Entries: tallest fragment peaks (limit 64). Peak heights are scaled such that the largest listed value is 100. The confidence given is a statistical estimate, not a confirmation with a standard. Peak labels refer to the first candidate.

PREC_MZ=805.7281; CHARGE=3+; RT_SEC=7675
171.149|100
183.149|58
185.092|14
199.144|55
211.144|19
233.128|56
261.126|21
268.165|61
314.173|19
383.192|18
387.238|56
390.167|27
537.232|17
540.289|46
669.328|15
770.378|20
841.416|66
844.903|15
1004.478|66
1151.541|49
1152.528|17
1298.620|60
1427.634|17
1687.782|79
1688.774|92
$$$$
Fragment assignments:
a2 171.149
int. PL-CO 183.149
b2 199.144
int. PL 211.144
int. PY-CO 233.128
int. PY 261.126
int. PLG 268.165
b3 314.173
int. DPLG 383.192
int. PYE 390.167
int. FPYE 537.232
y4 540.289
y5 669.328
y6 770.378
y7 841.416
y8 1004.478
y9 1151.541
y10 1298.620
y11 1427.634
y13 1687.782
y13 13C 1688.774
Assignment: VVDPLGFPYEFFYATEHVER
Confidence: 99%
Modified residues: none; Elemental formula: C116H159N25O32; Mass error: +1.7 ppm; Matched intensity: 90%; Bonds covered: 11 of 19; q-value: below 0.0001; From protein: 3,4-dihydroxyphenylacetate 2,3-dioxygenase (hpaD, A0ACD4B909); Position in protein: 141-160; Neutral mass: 2414.162 Da; Order not shown by the fragments: P4-F7, P8-Y9, H17-R20

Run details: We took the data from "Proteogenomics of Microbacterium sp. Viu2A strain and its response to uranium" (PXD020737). Origin (species): Microbacterium sp. Sample conditions: strain: Viu2A. Cleaved with trypsin. Source instrument: Q Exactive HF.